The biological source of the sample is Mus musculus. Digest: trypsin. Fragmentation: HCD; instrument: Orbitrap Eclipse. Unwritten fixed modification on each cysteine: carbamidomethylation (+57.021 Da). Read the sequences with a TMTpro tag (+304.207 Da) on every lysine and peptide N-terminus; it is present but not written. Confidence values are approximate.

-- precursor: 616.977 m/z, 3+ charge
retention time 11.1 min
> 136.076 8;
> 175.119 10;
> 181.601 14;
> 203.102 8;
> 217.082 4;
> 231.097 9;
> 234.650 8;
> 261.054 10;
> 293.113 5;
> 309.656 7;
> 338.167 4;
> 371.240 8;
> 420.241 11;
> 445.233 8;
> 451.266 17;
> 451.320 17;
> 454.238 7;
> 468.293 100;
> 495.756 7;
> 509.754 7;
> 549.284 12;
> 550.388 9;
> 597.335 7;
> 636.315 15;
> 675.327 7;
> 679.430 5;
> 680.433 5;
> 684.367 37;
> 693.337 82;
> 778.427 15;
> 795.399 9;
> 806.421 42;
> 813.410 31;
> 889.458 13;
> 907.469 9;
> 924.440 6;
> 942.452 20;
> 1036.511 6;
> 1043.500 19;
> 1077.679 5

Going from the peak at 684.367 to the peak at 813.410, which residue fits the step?
A difference of 129.043 is observed; it matches glutamate (E), residue mass 129.043.

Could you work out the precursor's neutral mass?
1847.909 Da, the result of (m/z minus 1.00728) times 3.

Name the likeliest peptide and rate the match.
DESGLTEESEPPVR - 99%

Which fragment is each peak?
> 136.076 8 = ?;
> 175.119 10 = y1;
> 181.601 14 = ?;
> 203.102 8 = internal-TE-CO;
> 217.082 4 = internal-ES;
> 231.097 9 = internal-TE;
> 234.650 8 = y4++;
> 261.054 10 = ?;
> 293.113 5 = ?;
> 309.656 7 = ?;
> 338.167 4 = ?;
> 371.240 8 = y3;
> 420.241 11 = b1;
> 445.233 8 = ?;
> 451.266 17 = y4-NH3;
> 451.320 17 = ?;
> 454.238 7 = ?;
> 468.293 100 = y4;
> 495.756 7 = ?;
> 509.754 7 = ?;
> 549.284 12 = b2;
> 550.388 9 = ?;
> 597.335 7 = y5;
> 636.315 15 = b3;
> 675.327 7 = b4-H2O;
> 679.430 5 = ?;
> 680.433 5 = ?;
> 684.367 37 = y6;
> 693.337 82 = b4;
> 778.427 15 = a5;
> 795.399 9 = y7-H2O;
> 806.421 42 = b5;
> 813.410 31 = y7;
> 889.458 13 = b6-H2O;
> 907.469 9 = b6;
> 924.440 6 = y8-H2O;
> 942.452 20 = y8;
> 1036.511 6 = b7;
> 1043.500 19 = y9;
> 1077.679 5 = ?

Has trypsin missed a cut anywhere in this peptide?
Missed cleavages: none.

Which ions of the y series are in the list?
y1, y3, y4, y5, y6, y7, y8 and y9.